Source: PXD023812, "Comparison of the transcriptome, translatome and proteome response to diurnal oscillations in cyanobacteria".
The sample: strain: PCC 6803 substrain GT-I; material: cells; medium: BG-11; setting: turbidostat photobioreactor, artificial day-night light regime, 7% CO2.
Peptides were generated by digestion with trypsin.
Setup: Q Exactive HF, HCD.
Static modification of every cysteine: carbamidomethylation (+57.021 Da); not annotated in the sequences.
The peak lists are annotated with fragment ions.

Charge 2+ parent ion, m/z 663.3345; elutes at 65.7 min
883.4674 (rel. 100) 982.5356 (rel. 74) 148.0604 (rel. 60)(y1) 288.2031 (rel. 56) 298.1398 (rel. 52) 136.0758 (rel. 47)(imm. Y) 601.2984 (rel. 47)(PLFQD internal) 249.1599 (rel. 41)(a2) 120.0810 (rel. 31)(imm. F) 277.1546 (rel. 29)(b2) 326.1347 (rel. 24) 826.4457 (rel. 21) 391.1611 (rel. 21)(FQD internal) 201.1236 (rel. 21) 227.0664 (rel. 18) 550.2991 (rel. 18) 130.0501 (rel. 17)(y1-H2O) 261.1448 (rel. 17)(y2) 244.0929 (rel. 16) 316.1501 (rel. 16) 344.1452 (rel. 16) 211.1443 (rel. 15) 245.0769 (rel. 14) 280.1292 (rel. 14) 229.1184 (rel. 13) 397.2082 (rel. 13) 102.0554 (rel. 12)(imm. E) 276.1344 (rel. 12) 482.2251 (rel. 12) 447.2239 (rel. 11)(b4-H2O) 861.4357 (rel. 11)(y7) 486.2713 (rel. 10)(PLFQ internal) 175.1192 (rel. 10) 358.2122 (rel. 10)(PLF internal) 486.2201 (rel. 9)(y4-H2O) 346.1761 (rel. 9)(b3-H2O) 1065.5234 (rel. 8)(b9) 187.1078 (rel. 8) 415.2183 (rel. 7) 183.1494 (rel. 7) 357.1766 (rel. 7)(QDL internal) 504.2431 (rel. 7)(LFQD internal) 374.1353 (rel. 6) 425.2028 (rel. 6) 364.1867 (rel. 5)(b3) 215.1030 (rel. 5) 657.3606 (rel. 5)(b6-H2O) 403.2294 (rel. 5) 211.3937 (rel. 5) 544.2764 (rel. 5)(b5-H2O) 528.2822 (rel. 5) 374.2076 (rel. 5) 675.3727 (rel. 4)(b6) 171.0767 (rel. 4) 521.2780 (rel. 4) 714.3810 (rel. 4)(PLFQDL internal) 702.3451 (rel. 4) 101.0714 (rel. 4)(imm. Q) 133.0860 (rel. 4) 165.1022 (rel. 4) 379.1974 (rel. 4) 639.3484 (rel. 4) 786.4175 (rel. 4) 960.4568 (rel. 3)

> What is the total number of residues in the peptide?
It has 11 residues.

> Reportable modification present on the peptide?
No.

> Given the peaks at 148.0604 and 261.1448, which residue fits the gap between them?
A difference of 113.0844 is observed; it matches leucine or isoleucine (L/I), residue mass 113.0841.

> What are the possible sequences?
{"YLSTPLFQDLE": "almost certain, 99%"}

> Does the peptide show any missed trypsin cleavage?
None.

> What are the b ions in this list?
b2, b3, b6 and b9.